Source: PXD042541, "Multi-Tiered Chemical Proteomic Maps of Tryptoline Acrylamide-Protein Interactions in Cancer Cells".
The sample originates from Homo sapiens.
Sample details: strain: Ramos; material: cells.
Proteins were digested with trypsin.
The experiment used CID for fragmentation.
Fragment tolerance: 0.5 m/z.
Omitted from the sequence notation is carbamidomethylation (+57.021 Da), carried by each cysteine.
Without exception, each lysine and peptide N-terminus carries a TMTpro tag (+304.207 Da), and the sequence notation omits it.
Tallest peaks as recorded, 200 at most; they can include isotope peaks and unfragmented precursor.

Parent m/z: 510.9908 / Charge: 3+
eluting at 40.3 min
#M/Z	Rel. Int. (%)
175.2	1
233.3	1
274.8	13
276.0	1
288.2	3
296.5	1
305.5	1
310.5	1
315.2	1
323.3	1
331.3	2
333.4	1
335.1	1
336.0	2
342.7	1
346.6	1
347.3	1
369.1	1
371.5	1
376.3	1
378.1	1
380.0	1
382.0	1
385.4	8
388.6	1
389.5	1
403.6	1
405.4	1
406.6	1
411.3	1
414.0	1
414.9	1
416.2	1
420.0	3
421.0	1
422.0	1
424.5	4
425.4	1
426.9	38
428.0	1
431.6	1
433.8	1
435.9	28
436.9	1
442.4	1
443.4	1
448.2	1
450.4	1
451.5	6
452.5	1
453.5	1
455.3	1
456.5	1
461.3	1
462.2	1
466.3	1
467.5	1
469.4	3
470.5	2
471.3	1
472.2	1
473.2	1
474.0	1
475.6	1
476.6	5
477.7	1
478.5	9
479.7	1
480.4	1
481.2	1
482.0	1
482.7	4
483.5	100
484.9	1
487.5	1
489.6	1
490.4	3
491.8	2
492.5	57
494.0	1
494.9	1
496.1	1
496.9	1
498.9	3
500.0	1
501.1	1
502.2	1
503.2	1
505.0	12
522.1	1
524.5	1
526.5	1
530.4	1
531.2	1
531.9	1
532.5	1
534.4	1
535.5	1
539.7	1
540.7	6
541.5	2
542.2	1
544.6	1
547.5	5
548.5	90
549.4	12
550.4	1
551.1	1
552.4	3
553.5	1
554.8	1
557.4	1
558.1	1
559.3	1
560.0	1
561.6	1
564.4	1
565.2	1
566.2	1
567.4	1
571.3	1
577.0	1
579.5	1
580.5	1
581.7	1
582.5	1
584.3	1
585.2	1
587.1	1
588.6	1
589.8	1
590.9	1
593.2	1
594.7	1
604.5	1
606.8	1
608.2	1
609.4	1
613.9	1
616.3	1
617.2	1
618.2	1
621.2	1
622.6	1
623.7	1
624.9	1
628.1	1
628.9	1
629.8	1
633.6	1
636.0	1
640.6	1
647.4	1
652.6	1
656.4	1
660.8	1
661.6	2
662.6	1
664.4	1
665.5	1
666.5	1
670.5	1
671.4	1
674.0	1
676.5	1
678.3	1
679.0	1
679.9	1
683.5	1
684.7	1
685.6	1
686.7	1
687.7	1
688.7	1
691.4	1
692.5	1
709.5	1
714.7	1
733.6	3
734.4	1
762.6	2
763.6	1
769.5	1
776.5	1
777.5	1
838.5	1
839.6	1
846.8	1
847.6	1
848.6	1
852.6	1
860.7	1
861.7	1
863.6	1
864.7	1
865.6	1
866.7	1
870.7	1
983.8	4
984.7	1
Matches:
* HVEVTLPK (confidence 99%)
PTMs: only the fixed ones
Chemical formula: C58[13C]14H121N13[15N]4O18
Matched intensity: 72%
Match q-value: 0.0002
Species: Homo sapiens
Stretches of unproven order: H1-E3
Peak annotations: 274.8 (y2 2+), 336.0 (b3 2+), 385.4 (b4 2+), 426.9 (b5-H2O 2+), 435.9 (b5 2+), 451.5 (y1), 452.5 (y1 iso1), 483.5 (b6-H2O 2+), 492.5 (b6 2+), 505.0 (prec-H2O 3+), 548.5 (y2), 549.4 (y2 iso1), 983.8 (b6), 984.7 (b6 iso1)